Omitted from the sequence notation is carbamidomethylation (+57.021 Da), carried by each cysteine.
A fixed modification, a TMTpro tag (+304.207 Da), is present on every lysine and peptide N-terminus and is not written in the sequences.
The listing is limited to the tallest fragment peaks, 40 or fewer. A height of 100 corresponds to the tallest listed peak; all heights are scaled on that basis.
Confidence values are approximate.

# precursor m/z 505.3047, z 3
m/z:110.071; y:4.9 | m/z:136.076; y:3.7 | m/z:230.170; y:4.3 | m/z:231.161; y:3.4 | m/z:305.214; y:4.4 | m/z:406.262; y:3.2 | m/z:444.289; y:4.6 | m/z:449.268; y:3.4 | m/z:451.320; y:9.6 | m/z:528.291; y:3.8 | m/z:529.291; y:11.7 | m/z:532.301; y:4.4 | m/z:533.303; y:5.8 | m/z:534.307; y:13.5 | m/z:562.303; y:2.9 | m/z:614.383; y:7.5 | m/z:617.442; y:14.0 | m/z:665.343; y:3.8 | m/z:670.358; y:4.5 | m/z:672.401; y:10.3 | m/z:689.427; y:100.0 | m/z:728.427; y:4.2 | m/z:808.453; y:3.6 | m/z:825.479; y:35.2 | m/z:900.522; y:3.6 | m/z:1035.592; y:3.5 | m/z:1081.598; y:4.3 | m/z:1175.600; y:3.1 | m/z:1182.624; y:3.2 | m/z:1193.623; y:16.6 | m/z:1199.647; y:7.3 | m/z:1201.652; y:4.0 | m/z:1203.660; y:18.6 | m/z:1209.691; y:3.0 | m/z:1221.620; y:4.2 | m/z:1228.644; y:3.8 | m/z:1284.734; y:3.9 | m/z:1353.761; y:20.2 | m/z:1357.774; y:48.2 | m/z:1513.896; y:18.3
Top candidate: RIDPNYK [almost certain, 99%]
PTMs: only the fixed ones; Measured neutral mass: 1512.892 Da
Assignments: {"451.320": "y1", "614.383": "y2", "728.427": "y3", "825.479": "y4", "231.161": "b1 2+", "689.427": "b3", "900.522": "b5", "532.301": "b6 2+", "808.453": "y4-NH3", "672.401": "b3-NH3", "1513.896": "prec", "136.076": "immonium Y", "305.214": "whole tag"}

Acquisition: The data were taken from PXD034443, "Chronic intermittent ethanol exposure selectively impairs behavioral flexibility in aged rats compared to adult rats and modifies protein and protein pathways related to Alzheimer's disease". Taxonomy: Rattus norvegicus. Experimental condition: material: hippocampus; time: young adult (8 weeks old at start); tmt mix: ethanol gavage and water gavage rats; fraction: 8. Digestion protease: trypsin. The instrument was Q Exactive HF.